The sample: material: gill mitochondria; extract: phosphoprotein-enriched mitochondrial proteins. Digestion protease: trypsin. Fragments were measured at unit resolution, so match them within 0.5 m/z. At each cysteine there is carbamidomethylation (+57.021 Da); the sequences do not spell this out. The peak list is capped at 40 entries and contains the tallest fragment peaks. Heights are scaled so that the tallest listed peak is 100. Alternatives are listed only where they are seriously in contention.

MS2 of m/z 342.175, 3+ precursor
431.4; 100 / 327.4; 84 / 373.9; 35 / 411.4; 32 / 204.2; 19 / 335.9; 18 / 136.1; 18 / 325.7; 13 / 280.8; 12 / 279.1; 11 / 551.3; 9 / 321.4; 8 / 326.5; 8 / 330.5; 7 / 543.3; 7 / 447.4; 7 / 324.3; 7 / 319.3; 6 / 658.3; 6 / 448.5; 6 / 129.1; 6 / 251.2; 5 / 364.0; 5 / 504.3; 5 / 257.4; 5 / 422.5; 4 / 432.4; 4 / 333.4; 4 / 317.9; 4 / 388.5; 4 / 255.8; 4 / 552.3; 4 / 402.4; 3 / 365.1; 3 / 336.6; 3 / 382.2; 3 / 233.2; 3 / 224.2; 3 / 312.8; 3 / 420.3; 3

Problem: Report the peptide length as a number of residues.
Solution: The peptide has 8 residues.

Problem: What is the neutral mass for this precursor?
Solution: Subtract 1.00728 from the m/z and multiply the result by 3: 1023.503 Da.

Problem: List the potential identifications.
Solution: YDWLKDGK
Certainty: very high, 99%
Next best: n/a

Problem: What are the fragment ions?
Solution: 129.1 -> y1-H2O; 136.1 -> Imm-Y; 204.2 -> y2; 224.2 -> y4++; 251.2 -> a2; 279.1 -> b2; 280.8 -> y5++ or b4-H2O++; 319.3 -> y3; 373.9 -> y6++; 411.4 -> b6++; 431.4 -> y7++; 447.4 -> y4

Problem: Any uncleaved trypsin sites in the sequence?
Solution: Missed sites: 1, after K5.

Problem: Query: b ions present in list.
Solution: b2 and b6.

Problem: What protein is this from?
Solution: Neuroglian (A0A8W8LSE8), residues 74 to 81; it is shared, with other genes numbering 1.

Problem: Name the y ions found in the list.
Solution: y2, y3, y4, y6 and y7.